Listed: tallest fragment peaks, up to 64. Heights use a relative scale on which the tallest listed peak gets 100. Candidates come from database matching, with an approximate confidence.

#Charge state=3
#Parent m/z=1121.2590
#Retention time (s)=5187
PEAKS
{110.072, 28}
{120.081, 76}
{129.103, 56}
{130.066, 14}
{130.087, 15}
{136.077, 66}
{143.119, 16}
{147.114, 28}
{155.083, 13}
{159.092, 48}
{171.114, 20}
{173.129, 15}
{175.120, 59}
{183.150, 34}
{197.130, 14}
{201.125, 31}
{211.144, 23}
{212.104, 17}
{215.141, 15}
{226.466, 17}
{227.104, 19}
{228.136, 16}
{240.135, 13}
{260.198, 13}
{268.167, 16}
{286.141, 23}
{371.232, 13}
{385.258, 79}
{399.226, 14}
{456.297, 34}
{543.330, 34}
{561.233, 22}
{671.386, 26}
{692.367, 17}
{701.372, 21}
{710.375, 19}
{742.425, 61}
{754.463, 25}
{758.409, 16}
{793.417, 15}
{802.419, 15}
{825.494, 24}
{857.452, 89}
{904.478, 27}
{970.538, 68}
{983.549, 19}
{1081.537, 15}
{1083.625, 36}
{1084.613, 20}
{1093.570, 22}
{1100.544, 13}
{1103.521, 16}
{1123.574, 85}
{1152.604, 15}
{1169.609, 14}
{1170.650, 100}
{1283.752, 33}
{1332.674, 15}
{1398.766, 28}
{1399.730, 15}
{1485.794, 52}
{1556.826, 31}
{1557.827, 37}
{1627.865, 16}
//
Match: GLDIQKVAGTWYSLAMAASDISLLDAQSAPLR, probability 99%
PTMs: none | Elemental formula: C149H241N39O47S | Matched intensity: 66% | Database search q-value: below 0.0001 | Taxon: Bos taurus | Residues the ladder does not order: G1-L2, Q5-A8, G9-T10, W11-Y12, L14-A15, P30-L31
Peak annotations: Imm-Y = 136.08 | a2 = 143.12 | Imm-W = 159.09 | b2 = 171.11 | int. SL-CO = 173.13 | y1 = 175.12 | int. PL-CO = 183.15 | int. SL = 201.13 | int. PL = 211.14 | int. VAG = 228.14 | b3 = 286.14 | a4 = 371.23 | y3 = 385.26 | b4 = 399.23 | y4 = 456.30 | y5 = 543.33 | y6 = 671.39 | b13-H2O++ = 701.37 | b13++ = 710.38 | y7 = 742.43 | b14-NH3++ = 758.41 | b15-H2O++ = 793.42 | b15++ = 802.42 | b8 = 825.49 | y8 = 857.45 | y9 = 970.54 | b10 = 983.55 | y10 = 1083.63 | b11-NH3 = 1152.60 | y11 = 1170.65 | y12 = 1283.75 | b12 = 1332.67 | y13 = 1398.77 | y14 = 1485.79 | y15 = 1556.83 | y15 iso1 = 1557.83 | y16 = 1627.87

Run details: Proteins were cut into peptides with trypsin. These are HCD spectra.